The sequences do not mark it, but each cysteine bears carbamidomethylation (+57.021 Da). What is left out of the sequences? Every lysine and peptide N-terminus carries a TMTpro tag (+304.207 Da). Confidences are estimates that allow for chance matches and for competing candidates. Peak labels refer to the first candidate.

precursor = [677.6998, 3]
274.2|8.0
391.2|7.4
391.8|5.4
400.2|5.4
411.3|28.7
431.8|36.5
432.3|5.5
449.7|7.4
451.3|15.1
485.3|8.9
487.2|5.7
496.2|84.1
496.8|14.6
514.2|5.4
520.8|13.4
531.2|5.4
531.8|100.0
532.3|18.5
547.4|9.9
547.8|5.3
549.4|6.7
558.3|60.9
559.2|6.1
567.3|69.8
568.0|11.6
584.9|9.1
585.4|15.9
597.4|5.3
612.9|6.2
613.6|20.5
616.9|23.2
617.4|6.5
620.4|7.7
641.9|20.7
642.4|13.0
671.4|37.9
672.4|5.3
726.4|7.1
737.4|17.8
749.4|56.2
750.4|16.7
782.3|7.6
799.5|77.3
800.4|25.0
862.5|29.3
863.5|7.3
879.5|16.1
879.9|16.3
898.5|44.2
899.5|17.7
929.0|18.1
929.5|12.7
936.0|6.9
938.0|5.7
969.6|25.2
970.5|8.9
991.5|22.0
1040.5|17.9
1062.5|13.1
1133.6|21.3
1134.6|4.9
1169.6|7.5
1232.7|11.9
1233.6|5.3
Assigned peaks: 274.2 = y2 +VR; 411.3 = y3 +H; 558.3 = y4 +F; 671.4 = y5 +I; 799.5 = y6 +Q; 400.2 = y6²⁺; 898.5 = y7 +V; 449.7 = y7²⁺; 969.6 = y8 +A; 485.3 = y8²⁺; 1040.5 = y9 +A; 520.8 = y9²⁺; 1169.6 = y10 +E; 585.4 = y10²⁺; 641.9 = y11²⁺ +L; 620.4 = b3 +AED; 749.4 = b4 +E; 862.5 = b5 +L; 431.8 = b5²⁺; 991.5 = b6 +E; 496.2 = b6²⁺; 1062.5 = b7 +A; 531.8 = b7²⁺; 1133.6 = b8 +A; 567.3 = b8²⁺; 1232.7 = b9 +V; 616.9 = b9²⁺; 737.4 = b11²⁺ +QI; 879.9 = b13²⁺ +FH; 929.0 = b14²⁺ +V; 559.2 = y4 M+1; 672.4 = y5 M+1; 750.4 = b4 M+1; 800.4 = y6 M+1; 863.5 = b5 M+1; 899.5 = y7 M+1; 970.5 = y8 M+1; 1134.6 = b8 M+1; 1233.6 = b9 M+1
Ranking:
- AEDELEAAVQIFHVR (prob. 0.99)
Formula: C84[13C]7H144N22[15N]2O28
Calculated mass: 2030.0757 Da
Share of listed intensity explained: 81%
Cleavages seen: 12 of 14
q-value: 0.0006
Species: Streptomyces formicae
Neutral mass: 2030.078 Da
Peptide ends: one end was not made by the enzyme
Stretches of unproven order: A1-D3

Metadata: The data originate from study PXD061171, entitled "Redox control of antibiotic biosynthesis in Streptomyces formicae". The material is from Streptomyces formicae. Recorded for this sample: material: whole-cell biomass; medium: SFM agar; time: 5 days growth. The peptides come from proteins digested with trypsin. Acquisition details: instrument Orbitrap Eclipse, fragmentation CID. Fragment tolerance: 0.5 m/z.